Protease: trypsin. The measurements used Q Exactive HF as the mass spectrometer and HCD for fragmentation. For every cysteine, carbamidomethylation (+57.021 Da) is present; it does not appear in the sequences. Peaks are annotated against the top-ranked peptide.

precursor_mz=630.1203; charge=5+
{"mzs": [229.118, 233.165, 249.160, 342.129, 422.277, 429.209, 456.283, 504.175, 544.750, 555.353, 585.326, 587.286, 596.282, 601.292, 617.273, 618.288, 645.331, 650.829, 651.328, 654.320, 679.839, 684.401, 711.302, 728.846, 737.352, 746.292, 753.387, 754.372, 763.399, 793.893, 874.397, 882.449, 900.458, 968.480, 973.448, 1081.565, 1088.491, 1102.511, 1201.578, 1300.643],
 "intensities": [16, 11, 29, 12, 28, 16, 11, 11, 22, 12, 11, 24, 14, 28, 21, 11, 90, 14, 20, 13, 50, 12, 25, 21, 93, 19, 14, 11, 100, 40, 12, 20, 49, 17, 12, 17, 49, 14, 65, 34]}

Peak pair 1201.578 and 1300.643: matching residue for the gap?
Delta = 99.065; match: valine (V) (residue mass 99.068).

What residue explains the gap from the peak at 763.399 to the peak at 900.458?
Gap of 137.059 observed, consistent with residue mass 137.059 for histidine (H).

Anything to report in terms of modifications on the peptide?
No modifications to list.

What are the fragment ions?
422.277 y3 +FKK; 763.399 y6 +PED; 900.458 y7 +H; 651.328 y11++; 679.839 y12++ +G; 737.352 y13++ +D; 793.893 y14++ +L; 504.175 b4; 874.397 b7 +IEK; 1088.491 b9 +VD; 544.750 b9++; 1201.578 b10 +L; 601.292 b10++; 1300.643 b11 +V; 650.829 b11++; 882.449 y7-H2O; 728.846 y13-NH3++; 229.118 internal-DL; 342.129 internal-PED; 456.283 internal-KVDL

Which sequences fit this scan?
1) VDCEIEKVDLVFLLDGSNSIHPEDFKK (prob. 99%)

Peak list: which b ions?
b4, b7, b9, b10 and b11.

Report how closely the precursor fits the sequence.
The calculated m/z comes out at 630.1201, for an error of +0.3 ppm.

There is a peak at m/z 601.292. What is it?
What appears at m/z 601.292 is b10++, namely the first 10 residues (VDCEIEKVDL), charge 2+.